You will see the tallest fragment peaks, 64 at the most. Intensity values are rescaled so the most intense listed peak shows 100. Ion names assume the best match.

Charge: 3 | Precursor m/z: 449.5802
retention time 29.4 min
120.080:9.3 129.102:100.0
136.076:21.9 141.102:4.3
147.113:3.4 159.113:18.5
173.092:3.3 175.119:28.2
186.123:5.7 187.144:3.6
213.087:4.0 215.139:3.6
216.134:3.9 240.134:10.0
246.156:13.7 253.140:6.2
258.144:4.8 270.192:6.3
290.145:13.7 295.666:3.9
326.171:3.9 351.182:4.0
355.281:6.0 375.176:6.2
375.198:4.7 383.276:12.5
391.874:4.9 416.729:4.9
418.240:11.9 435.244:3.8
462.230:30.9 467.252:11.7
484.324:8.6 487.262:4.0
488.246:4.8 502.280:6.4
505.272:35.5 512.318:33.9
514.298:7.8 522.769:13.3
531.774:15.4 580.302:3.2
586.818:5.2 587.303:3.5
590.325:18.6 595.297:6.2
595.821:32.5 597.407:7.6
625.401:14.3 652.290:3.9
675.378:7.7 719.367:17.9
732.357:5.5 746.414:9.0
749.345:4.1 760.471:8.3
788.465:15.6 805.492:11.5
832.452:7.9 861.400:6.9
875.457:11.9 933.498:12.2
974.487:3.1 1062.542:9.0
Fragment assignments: y(1) at 175.12, y(2) at 246.16, y(3) at 375.20, y(4) at 462.23, y(5) at 590.33, y(5) 2+ at 295.67, y(6) at 719.37, y(7) at 832.45, y(7) 2+ at 416.73, y(8) at 933.50, y(8) 2+ at 467.25, y(9) at 1062.54, y(9) 2+ at 531.77, y(10) 2+ at 595.82, b(4) 2+ at 258.14, y(6)-H2O 2+ at 351.18, y(9)-H2O 2+ at 522.77, y(10)-NH3 2+ at 587.30, a(1) at 129.10, TL-CO internal at 187.14, TL internal at 215.14, KS internal at 216.13
Best match: (carb)-IKETLEKSEAR - firm, 99%
Molecular formula: C56H99N17O21 | Calculated monoisotopic mass: 1345.7201 Da | Precursor mass error: -1.0 ppm | Matched intensity: 48% | Species: Homo sapiens

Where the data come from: Sample: Homo sapiens. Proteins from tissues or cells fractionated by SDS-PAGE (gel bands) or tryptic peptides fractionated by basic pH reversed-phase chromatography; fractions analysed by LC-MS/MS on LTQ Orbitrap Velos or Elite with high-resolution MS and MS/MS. Conditions of this sample: clinical group: histologically normal; time: fetal; material: heart; extract: basic reversed-phase peptide fractionation; method: basic reversed-phase fractionation, LTQ Orbitrap Elite; fraction: 12. Digestion of the proteins employed trypsin. These are HCD spectra.